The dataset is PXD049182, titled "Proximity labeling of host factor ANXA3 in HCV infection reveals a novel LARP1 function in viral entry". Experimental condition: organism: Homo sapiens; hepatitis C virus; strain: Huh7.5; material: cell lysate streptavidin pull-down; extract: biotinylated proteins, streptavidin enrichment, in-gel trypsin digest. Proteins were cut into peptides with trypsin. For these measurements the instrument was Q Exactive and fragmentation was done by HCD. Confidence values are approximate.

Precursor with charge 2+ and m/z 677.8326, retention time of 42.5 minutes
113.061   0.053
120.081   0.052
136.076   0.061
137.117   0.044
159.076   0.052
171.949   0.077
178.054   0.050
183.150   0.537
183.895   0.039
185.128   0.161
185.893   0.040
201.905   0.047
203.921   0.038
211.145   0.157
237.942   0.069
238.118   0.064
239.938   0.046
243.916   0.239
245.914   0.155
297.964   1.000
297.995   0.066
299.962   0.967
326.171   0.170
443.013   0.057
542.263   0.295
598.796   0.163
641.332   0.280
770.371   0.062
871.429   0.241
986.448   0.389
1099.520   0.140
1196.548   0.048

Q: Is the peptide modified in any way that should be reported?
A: Yes, the following: a heavy SILAC label on R12.

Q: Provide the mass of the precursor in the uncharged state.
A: 1353.651 Da, the result of (m/z minus 1.00728) times 2.

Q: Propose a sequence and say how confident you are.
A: GTPLDTEVPMER[Label:13C(6)15N(4)] (confidence 99%)

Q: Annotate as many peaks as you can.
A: 159.076 is b2 | 185.128 is y1 | 238.118 is b3-H2O | 326.171 is internal PLD | 542.263 is y4 | 598.796 is y10²⁺ | 641.332 is y5 | 770.371 is y6 | 871.429 is y7 | 986.448 is y8 | 1099.520 is y9

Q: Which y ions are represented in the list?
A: y1, y4, y5, y6, y7, y8, y9 and y10.

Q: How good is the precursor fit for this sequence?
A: The calculated value is m/z 677.8310, and the resulting error is +2.4 ppm.

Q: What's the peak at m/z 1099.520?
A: m/z 1099.520 is y9: the last 9 residues (LDTEVPMER), charge 1+.

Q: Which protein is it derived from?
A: Pyruvate carboxylase, mitochondrial (PC, P11498, Homo sapiens), residues 819 to 830.